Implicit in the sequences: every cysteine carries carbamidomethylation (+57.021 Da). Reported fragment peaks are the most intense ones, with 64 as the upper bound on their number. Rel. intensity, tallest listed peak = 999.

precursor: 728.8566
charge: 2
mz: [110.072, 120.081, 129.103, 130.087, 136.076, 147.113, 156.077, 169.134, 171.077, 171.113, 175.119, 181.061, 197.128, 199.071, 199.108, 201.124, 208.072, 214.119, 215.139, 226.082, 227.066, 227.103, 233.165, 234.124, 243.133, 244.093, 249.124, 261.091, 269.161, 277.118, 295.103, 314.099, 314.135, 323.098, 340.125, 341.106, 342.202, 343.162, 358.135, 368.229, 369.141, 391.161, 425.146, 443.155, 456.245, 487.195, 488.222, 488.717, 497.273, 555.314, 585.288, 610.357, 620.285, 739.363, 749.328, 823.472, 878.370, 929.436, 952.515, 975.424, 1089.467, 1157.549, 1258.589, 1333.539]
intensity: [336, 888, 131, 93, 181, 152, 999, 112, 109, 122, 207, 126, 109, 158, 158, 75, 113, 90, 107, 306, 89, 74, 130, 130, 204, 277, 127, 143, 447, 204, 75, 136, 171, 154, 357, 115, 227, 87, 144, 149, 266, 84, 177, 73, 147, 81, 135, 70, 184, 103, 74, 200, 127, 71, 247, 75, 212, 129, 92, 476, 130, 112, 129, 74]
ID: ENNFENVIEVIH
Estimated confidence: secure, 99%
Modified residues: none; Chemical formula: C64H97N17O22; Calculated monoisotopic mass: 1455.6994 Da; Share of listed intensity explained: 52%; Bond coverage: 9 of 11; Precursor neutral mass: 1455.699 Da; Termini: one end was not made by the enzyme; Residues the ladder does not order: E1-N2, N6-V7
Peaks accounted for:
ion	m/z
y(1) +H	156.077
y(2) +I	269.161
y(3) +V	368.229
y(4) +E	497.273
y(5) +I	610.357
y(7) +NV	823.472
y(8) +E	952.515
b(2) +EN	244.093
b(3) +N	358.135
b(2)-H2O	226.082
b(2)-NH3	227.066
b(3)-H2O	340.125
b(3)-NH3	341.106
b(4)-H2O	487.195
NV internal	214.119
IE-CO internal	215.139
IE internal	243.133
FE-CO internal	249.124
FE internal	277.118
VIE internal	342.202
ENV internal	343.162
NFE internal	391.161
ENVI internal	456.245
H immonium	110.072
F immonium	120.081

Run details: Organisms in this study: Spodoptera frugiperda and Trichoplusia ni. Sample details: strain: Sf21; material: cells; extract: tryptic peptides, high pH reversed-phase prefractionated; method: MaxQuant Andromeda peak list, HCD FTMS. Digested with trypsin. The software merged each recognised isotope cluster into one peak at charge 1.